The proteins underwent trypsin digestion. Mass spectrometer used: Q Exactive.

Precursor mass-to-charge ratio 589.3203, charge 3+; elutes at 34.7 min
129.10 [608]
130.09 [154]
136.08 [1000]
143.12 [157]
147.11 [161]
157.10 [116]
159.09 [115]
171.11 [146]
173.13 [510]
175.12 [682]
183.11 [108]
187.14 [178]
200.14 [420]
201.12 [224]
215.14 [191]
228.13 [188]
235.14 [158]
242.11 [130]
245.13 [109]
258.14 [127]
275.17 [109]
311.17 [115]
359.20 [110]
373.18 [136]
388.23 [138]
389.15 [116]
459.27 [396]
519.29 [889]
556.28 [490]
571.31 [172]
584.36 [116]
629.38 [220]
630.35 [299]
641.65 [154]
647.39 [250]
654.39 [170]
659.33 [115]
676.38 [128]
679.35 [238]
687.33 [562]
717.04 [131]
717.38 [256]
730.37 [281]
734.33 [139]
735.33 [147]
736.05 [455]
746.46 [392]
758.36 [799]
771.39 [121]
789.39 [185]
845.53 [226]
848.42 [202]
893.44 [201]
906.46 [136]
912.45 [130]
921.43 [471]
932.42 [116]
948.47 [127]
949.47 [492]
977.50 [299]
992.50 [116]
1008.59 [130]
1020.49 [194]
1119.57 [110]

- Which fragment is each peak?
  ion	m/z
y(1)	147.11
y(2)	275.17
y(4)	519.29
y(5)	647.39
y(6)	746.46
y(7)	845.53
y(8)	1008.59
b(6)	556.28
b(7)	687.33
b(8)	758.36
b(9)	921.43
b(10)	1020.49
b(11)	1119.57
y(1)-H2O	129.10
y(1)-NH3	130.09
y(2)-NH3	258.14
a(7)	659.33
a(8)	730.37
a(9)	893.44
a(10)	992.50
imm(Y)	136.08

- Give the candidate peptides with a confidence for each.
  1. AREAGAMAYVVKPFQK (prob. 0.99)